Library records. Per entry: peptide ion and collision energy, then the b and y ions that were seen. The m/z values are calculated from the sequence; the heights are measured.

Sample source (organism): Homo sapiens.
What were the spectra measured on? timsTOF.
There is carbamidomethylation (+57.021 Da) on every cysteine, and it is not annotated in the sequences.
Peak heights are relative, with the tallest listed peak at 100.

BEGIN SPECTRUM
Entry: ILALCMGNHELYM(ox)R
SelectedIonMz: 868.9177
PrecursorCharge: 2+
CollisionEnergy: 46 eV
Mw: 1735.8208
298.213   27 = b3
485.218   46 = y3
571.327   80 = b5
598.302   52 = y4
702.368   32 = b6
727.344   23 = y5
759.389   61 = b7
864.403   73 = y6
978.446   50 = y7
1035.468   44 = y8
1139.534   47 = b10
1166.508   47 = y9
1326.539   75 = y10
1415.681   100 = b12
END SPECTRUM

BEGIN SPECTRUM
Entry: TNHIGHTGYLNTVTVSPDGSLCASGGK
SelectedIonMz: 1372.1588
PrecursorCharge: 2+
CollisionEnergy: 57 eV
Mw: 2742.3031
348.188   74 = y4
353.157   100 = b3
466.241   55 = b4
692.340   59 = y7
761.369   97 = b7
836.393   92 = y9
1048.473   14 = y11
1135.505   64 = y12
1234.573   57 = y13
END SPECTRUM

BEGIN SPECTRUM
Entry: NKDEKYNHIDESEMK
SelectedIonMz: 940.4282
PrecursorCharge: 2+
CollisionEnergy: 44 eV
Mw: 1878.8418
487.215   43 = b4
623.271   100 = y5
778.373   60 = b6
1029.475   60 = b8
1102.483   79 = y9
1142.559   73 = b9
END SPECTRUM

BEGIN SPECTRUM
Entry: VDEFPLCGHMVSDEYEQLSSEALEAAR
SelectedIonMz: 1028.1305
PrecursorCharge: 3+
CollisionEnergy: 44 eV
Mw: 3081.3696
215.103   17 = b2
246.156   17 = y2
317.193   38 = y3
344.145   24 = b3
423.719   15 = y8²⁺
446.236   31 = y4
491.214   38 = b4
523.777   24 = y10²⁺
528.234   28 = b9²⁺
559.320   53 = y5
587.807   20 = y11²⁺
588.266   27 = b5
630.357   50 = y6
652.328   26 = y12²⁺
701.350   9 = b6
733.860   32 = y13²⁺
744.318   18 = b13²⁺
759.400   48 = y7
808.840   22 = b14²⁺
846.432   50 = y8
861.381   12 = b7
890.371   18 = b15²⁺
899.411   16 = y16²⁺
918.403   8 = b8
933.464   100 = y9
948.945   15 = y17²⁺
954.893   22 = b16²⁺
1018.922   57 = b17²⁺
1046.548   54 = y10
1055.462   16 = b9
1075.464   27 = b18²⁺
1082.994   20 = y19²⁺
1111.505   25 = y20²⁺
1118.980   7 = b19²⁺
1174.606   24 = y11
1186.502   22 = b10
1191.521   20 = y21²⁺
1227.017   17 = b21²⁺
1262.536   24 = b22²⁺
1285.570   17 = b11
1296.589   24 = y23²⁺
1303.649   12 = y12
1370.123   8 = y24²⁺
1372.602   22 = b12
1419.118   17 = b25²⁺
1434.644   25 = y25²⁺
1466.712   34 = y13
1616.672   28 = b14
END SPECTRUM

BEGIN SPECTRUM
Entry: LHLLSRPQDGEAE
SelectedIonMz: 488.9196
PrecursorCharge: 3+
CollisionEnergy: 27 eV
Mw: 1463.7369
251.150   46 = b2
364.234   54 = b3
409.256   43 = b7²⁺
473.285   66 = b8²⁺
477.318   49 = b4
530.799   25 = b9²⁺
559.309   69 = b10²⁺
564.350   16 = b5
623.831   100 = b11²⁺
659.349   61 = b12²⁺
720.452   41 = b6
END SPECTRUM